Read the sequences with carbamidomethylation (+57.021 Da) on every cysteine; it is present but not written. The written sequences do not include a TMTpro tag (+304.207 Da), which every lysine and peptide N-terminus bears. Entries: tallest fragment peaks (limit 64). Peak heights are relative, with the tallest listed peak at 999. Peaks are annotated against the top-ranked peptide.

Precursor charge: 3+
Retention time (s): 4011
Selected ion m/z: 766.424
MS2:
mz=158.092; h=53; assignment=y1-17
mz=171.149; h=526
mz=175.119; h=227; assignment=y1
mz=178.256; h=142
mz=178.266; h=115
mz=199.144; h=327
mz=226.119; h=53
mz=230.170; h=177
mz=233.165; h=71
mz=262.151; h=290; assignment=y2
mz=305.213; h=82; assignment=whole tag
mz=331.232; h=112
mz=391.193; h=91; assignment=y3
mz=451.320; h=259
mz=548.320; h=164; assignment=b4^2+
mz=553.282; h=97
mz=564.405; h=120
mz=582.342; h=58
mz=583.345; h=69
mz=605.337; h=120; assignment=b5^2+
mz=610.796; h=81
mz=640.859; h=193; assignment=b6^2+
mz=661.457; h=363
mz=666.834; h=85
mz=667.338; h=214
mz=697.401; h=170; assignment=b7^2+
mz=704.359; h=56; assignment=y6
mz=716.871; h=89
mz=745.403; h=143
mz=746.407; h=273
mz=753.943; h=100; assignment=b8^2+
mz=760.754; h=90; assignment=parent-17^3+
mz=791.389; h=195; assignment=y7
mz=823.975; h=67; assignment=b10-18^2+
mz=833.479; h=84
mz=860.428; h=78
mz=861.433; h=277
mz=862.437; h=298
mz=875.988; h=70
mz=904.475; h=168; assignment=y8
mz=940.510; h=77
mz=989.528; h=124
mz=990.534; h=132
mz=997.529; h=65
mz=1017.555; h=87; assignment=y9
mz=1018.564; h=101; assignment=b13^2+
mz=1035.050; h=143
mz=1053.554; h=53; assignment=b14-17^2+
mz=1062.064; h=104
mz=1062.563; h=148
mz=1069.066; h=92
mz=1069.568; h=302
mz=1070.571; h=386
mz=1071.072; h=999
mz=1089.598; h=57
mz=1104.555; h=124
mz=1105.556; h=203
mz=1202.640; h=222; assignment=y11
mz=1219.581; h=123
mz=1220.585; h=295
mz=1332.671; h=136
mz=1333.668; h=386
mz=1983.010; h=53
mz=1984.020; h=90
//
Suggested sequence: NEKDNALLSAIEESR - 0.99
Formula: C85[13C]14H167N23[15N]4O34
Explained intensity: 24%
Bonds covered: 9 of 14
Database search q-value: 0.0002
From protein: Nuclear pore complex protein Nup93 (Nup93, Q8BJ71)
Location: 104-118
Protein's organism: Mus musculus
Measured neutral mass: 2296.250 Da

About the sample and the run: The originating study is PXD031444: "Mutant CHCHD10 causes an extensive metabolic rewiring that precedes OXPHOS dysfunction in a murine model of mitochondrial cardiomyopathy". organism=Mus musculus. Sample details: material: heart. The proteins were cleaved with trypsin. Mass spectrometer Orbitrap Fusion Lumos, fragmentation HCD.